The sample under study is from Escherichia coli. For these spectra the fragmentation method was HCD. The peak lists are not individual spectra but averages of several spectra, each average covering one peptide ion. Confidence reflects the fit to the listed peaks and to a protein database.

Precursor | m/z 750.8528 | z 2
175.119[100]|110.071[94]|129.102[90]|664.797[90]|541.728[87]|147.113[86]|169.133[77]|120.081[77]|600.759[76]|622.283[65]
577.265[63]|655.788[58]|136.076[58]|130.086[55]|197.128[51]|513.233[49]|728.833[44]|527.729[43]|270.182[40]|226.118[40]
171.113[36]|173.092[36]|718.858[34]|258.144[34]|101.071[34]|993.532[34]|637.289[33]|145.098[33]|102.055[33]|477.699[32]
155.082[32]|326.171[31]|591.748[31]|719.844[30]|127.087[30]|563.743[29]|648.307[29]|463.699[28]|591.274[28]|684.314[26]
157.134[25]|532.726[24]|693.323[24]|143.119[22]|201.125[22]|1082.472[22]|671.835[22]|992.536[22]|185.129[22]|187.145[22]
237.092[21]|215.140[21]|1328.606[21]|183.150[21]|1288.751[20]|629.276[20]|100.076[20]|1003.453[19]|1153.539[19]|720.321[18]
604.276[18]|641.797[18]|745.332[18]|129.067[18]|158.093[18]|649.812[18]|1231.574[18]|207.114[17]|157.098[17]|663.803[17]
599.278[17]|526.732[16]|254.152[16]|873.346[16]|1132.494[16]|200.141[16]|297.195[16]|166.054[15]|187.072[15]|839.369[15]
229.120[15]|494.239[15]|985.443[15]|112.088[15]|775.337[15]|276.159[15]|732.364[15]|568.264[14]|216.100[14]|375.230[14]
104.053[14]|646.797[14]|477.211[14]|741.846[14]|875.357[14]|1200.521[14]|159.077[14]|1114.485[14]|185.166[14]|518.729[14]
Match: ATPVELDFSQVEK plus a potassium ion in place of a proton (+37.956 Da), site not determined
Conf.: 99%
Protein match: Transcription termination/antitermination protein NusG (nusG, P0AFG0) | Residues: 168-180
Annotated peaks: immonium Q = 101.071; immonium E = 102.055; immonium F = 120.081; y1-H2O = 129.102; y1-NH3 = 130.086; a2 = 145.098; y1 = 147.113; b2-H2O = 155.082; b2 = 173.092; y2-H2O = 258.144; y2 = 276.159; int PVE = 326.171; y3 = 375.230; y11-H2O^2+ = 655.788; y11^2+ = 664.797; p-H2O^2+ = 741.846; y7-NH3 = 873.346; y8-H2O = 985.443; y8 = 1003.453; y9-H2O = 1114.485; y9 = 1132.494; y10 = 1231.574; y11 = 1328.606